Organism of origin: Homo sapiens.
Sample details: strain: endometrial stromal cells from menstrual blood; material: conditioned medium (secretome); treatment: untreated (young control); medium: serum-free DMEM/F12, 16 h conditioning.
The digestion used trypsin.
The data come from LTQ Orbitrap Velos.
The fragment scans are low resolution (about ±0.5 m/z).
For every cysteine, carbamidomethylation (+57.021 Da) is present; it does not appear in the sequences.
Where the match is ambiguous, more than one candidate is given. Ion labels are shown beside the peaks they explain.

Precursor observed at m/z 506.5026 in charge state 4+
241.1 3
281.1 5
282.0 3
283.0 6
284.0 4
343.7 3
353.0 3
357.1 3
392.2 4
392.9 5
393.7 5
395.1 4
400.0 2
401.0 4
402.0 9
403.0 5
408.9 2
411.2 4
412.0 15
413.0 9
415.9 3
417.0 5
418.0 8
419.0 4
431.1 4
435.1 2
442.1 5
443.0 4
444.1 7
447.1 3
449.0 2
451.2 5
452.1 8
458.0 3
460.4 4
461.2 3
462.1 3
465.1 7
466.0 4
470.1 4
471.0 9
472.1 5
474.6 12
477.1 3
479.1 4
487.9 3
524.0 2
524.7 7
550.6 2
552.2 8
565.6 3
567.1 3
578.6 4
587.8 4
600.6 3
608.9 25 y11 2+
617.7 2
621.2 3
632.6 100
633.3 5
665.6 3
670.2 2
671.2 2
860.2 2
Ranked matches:
1) ADPGHSEISSTRCPKAPGR	probable, 90%
PTMs: only the fixed ones; Calculated mass: 2021.9701 Da; Precursor mass error: +5.5 ppm; Intensity explained: 6%; Bonds covered: 1 of 18; Species: Homo sapiens; Observed mass: 2021.981 Da; Residues the ladder does not order: A1-I8, S9-R19